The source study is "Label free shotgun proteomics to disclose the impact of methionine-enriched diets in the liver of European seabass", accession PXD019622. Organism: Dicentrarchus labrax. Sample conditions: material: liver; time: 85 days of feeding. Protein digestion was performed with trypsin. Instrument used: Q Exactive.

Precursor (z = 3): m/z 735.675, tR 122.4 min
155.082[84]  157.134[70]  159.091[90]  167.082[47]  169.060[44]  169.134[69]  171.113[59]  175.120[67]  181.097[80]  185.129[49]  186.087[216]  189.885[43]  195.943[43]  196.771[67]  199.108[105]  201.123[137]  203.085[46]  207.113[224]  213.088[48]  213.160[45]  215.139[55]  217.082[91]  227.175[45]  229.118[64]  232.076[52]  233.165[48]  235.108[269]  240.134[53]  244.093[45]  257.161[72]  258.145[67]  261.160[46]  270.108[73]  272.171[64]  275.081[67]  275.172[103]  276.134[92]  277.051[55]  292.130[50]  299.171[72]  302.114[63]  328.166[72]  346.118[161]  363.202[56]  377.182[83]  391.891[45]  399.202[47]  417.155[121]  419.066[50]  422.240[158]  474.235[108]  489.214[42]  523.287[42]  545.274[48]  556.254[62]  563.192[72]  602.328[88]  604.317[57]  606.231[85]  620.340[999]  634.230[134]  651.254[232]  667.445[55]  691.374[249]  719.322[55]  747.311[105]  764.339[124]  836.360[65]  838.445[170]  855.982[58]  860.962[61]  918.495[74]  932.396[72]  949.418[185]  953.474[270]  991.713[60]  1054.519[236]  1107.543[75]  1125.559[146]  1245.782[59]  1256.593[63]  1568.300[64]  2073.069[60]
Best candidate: YAAC(+57.02)NAIGQMATDFAPTFQK
Estimated confidence: near certain
Alternatives: none in contention
Chemical formula: C97H145N25O30S2
Calculated monoisotopic mass: 2204.0031 Da
Intensity explained: 68%
Bonds covered: 13 of 19
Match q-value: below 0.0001
Protein: Importin-5 (kpnb3, A0A8C4IUE8)
Residues the ladder does not order: Y1-A2, A3-A6, G8-Q9, Q19-K20
Assignments:
  157.134 internal AI-CO
  171.113 internal IG
  181.097 internal PT-H2O
  185.129 internal AI
  186.087 internal NA
  199.108 internal PT
  203.085 internal MA
  207.113 a2+
  217.082 internal TD
  232.076 internal AC(+57.02)
  235.108 b2+
  257.161 y2-H2O+
  258.145 y2-NH3+
  275.081 internal C(+57.02)N
  275.172 y2+
  276.134 internal FQ
  299.171 internal NAI
  346.118 internal AC(+57.02)N
  377.182 internal TFQ
  417.155 internal AAC(+57.02)N
  422.240 y3+
  474.235 internal PTFQ
  523.287 y4+
  563.192 b5-NH3+
  602.328 y5-H2O+
  620.340 y5+
  634.230 b6-NH3+
  651.254 b6+
  691.374 y6+
  747.311 b7-NH3+
  764.339 b7+
  838.445 y7+
  932.396 b9-NH3+
  949.418 b9+
  953.474 y8+
  1054.519 y9+
  1107.543 y10-H2O+
  1125.559 y10+
  1256.593 y11+